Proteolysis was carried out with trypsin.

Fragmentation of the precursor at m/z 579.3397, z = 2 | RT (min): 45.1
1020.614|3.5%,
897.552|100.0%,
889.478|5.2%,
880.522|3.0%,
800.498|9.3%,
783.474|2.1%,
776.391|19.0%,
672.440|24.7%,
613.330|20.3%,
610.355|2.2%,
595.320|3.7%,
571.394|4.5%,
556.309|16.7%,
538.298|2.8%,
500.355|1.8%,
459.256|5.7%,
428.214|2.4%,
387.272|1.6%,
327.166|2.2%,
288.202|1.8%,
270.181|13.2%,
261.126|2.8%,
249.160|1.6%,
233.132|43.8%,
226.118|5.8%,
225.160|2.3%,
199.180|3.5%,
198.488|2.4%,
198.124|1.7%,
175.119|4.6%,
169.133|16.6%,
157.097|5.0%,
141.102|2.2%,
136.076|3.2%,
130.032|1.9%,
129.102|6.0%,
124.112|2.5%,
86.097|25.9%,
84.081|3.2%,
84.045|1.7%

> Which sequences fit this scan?
M(ox)IPQTALVIR
Probability correct: 99%

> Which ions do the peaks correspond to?
84.05,imm(Q-NH3)
86.10,imm(L/I)
175.12,y1
198.12,int PQ-CO
226.12,int PQ
233.13,a2
261.13,b2
288.20,y2
327.17,int PQT
387.27,y3
500.36,y4
571.39,y5
610.36,int PQTALV
672.44,y6
783.47,y7-NH3
800.50,y7
880.52,y8-NH3
897.55,y8

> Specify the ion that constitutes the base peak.
The signal at m/z 897.552 corresponds to y8, namely the last 8 residues (PQTALVIR), charge 1+.

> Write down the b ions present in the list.
b2.